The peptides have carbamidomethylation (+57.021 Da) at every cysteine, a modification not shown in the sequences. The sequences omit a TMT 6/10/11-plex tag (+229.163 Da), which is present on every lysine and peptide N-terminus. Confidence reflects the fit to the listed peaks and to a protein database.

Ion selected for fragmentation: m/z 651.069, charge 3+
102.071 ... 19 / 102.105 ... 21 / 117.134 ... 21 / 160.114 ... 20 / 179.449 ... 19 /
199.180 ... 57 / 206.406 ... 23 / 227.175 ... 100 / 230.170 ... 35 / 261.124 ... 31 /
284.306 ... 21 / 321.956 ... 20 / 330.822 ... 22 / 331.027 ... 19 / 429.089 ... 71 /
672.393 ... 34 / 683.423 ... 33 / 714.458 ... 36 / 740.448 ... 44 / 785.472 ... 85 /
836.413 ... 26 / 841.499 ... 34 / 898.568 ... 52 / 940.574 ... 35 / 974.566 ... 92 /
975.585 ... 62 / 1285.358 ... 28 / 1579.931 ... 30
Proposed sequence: QLGSGLLLVTGPLALNR
How sure: 90%
Other possibilities: n/a
Molecular formula: C85[13C]4H156N23[15N]O24
Share of listed intensity explained: 32%
Ion assignments:
| m/z | ion |
|---|---|
| 683.423 | y6 |
| 740.448 | y7 |
| 841.499 | y8 |
| 940.574 | y9 |
| 672.393 | b5 |
| 785.472 | b6 |
| 898.568 | b7 |
| 230.170 | intact tag |

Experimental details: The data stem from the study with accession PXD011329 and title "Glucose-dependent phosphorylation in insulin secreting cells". organism=Rattus norvegicus. The protein sample was treated with trypsin for digestion. The measurements were made on LTQ Orbitrap Elite.